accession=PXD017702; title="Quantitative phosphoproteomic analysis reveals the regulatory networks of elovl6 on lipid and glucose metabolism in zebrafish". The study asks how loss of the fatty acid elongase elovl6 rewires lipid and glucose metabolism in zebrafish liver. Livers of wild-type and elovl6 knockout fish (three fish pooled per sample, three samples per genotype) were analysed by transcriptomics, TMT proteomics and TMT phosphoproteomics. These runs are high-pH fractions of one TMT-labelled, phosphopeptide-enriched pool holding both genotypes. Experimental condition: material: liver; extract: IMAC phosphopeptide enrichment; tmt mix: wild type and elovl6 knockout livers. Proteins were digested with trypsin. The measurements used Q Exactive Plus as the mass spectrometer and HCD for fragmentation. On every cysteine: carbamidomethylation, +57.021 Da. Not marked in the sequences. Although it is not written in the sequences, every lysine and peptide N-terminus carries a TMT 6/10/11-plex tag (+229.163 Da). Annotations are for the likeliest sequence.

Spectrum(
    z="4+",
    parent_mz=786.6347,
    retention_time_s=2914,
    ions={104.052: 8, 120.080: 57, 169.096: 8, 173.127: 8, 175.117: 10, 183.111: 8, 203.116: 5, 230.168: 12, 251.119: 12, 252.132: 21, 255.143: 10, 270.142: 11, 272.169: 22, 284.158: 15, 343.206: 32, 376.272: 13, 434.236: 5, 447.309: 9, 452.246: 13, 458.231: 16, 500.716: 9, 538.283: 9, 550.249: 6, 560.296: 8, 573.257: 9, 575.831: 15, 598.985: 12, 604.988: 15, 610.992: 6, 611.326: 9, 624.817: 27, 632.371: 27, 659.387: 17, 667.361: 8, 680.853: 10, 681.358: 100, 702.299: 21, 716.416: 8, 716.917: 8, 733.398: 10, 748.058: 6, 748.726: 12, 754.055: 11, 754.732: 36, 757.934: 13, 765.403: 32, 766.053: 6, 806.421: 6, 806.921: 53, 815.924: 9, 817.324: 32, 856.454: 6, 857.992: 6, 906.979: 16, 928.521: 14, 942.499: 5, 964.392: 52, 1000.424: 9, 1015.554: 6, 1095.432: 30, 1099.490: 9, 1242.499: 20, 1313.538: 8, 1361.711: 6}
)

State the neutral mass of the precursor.
With 1.00728 as the proton mass, (m/z − 1.00728) × 4 = 3142.510 Da.

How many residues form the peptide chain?
23 residues long.

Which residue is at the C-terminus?
Residue: arginine (R).

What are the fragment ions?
{"y(1)": 175.117, "y(2)": 272.169, "y(3)": 343.206, "y(4)": 458.231, "y(5)": 573.257, "y(6)": 702.299, "y(7)": 817.324, "y(8)": 964.392, "y(9)": 1095.432, "y(10)": 1242.499, "y(11)": 1313.538, "b(5)²⁺": 560.296, "b(6)²⁺": 624.817, "b(7)": 1361.711, "b(7)²⁺": 681.358, "b(9)²⁺": 765.403, "b(10)²⁺": 815.924, "b(12)³⁺": 610.992, "y(2)-NH3": 255.143, "b(6)-H3PO4²⁺": 575.831, "b(7)-H3PO4²⁺": 632.371, "b(9)-H3PO4²⁺": 716.416, "b(10)-H2O²⁺": 806.921, "b(11)-H2O²⁺": 856.454, "b(12)-H2O²⁺": 906.979, "b(13)-H2O²⁺": 942.499, "int PA": 169.096, "int PAT-H2O": 252.132, "int PAT": 270.142, "imm M": 104.052, "imm F": 120.080, "cleaved tag": 230.168, "b(12)³⁺ isotope": 611.326, "b(9)-H3PO4²⁺ isotope": 716.917}

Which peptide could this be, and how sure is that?
HKS(+79.97)EVEIPATVTAFMFDEDDAPR
P(correct): 99%

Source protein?
Adducin 3 (gamma) a (add3a, A0A2R8Q5P5), residues 397 to 419.

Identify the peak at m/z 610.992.
m/z 610.992 is identified as b(12)³⁺, representing the first 12 residues (HKSEVEIPATVT), charge 3+.